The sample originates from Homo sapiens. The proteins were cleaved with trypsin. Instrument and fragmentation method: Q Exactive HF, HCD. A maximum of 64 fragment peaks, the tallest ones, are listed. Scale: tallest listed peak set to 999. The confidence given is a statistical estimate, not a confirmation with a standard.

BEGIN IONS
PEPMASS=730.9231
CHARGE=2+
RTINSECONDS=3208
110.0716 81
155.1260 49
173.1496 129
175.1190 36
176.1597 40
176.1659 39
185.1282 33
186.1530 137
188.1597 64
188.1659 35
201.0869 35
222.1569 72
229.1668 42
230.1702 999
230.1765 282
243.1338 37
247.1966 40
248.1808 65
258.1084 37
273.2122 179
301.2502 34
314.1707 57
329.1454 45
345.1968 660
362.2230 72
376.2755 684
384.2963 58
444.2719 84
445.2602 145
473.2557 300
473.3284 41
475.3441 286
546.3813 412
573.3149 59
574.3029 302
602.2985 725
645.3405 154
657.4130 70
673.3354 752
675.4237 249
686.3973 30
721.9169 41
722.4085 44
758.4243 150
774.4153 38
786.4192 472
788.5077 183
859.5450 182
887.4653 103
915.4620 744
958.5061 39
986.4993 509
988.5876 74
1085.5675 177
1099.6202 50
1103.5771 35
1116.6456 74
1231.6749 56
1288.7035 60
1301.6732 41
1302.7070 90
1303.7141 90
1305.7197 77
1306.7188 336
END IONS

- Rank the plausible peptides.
  1. [TMT6plex]-DQEALEAVK[TMT6plex], probability 0.99

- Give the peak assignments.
  cleaved tag at 230.1702, b4 at 673.3354, b6 at 915.4620, b3 at 602.2985, y1 at 376.2755, b1 at 345.1968, b7 at 986.4993, b5 at 786.4192, y3 at 546.3813, a3 at 574.3029, b2 at 473.2557, y2 at 475.3441, y4 at 675.4237, y5 at 788.5077, y6 at 859.5450, b8 at 1085.5675, a4 at 645.3405, a5 at 758.4243, a2 at 445.2602, a6 at 887.4653, y7 at 988.5876, y8 at 1116.6456, y4-H2O at 657.4130, int(EAL) at 314.1707, y8-NH3 at 1099.6202, int(QEA) at 329.1454, parent-NH3++ at 722.4085, parent-H2O++ at 721.9169, a7 at 958.5061, int(QE) at 258.1084, int(LE) at 243.1338, int(EA) at 201.0869, int(AL) at 185.1282